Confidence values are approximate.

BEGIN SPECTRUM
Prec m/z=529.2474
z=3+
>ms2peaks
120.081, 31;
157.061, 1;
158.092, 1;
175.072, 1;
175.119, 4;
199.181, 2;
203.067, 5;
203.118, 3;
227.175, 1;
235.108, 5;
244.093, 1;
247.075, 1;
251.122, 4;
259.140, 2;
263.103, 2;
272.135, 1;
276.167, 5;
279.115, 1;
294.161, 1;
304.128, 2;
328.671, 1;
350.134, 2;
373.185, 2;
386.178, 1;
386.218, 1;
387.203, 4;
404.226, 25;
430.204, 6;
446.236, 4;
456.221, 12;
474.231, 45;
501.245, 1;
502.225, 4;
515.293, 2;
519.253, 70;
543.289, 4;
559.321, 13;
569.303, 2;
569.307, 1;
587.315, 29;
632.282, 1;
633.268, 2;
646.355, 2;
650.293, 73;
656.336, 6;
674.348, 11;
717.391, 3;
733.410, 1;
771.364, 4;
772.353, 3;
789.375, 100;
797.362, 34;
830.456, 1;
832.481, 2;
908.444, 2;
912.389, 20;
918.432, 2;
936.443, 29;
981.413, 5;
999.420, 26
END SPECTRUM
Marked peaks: b7 789.375, y5 650.293, y4 519.253, b4 474.231, y6 797.362, imm(F) 120.081, b5 587.315, b8 936.443, y8 999.420, y3 404.226, y7 912.389, a5 559.321, b4-H2O 456.221, b6 674.348, b6-H2O 656.336, y8-H2O 981.413, internal-DF-CO 235.108, internal-SD 203.067, y2 276.167, y1 175.119, y4-H2O^2 251.122, y4-NH3 502.225, a4 446.236, y3-NH3 387.203, b7-H2O 771.364, b7-NH3 772.353, b5-H2O 569.303, a6 646.355, a8 908.444, y2-NH3 259.140, b8-H2O 918.432, internal-SDF 350.134, y5-NH3 633.268, internal-DF 263.103, b3 373.185, internal-SD-CO 175.072, y4-H2O 501.245, internal-MD 247.075, b6-H2O^2 328.671, internal-DQ 244.093, y5-H2O 632.282, internal-FM 279.115, y1-NH3 158.092, y3-H2O 386.218, b5^2 294.161, b2 272.135
Peptide candidates:
- RDTTISDFMDQTR: firm
Modified residues: none; Elemental formula: C64H104N20O25S; Mass error: +0.1 ppm; Explained intensity: 95%; Bond coverage: 11 of 12; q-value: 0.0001; From protein: E3 SUMO-protein ligase RanBP2-like (LOC113492734, A0A7E5VD10); Residues: 844-856; Protein's organism: Trichoplusia ni; Measured neutral mass: 1584.720 Da

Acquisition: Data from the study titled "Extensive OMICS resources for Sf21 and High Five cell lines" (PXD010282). The study's record names Spodoptera frugiperda and Trichoplusia ni. Conditions of this sample: strain: High Five; material: cells; extract: tryptic peptides, high pH reversed-phase prefractionated; method: MaxQuant Andromeda peak list, HCD FTMS. Proteins were digested with trypsin. Charge deconvolution was applied to those fragments whose charge was readable.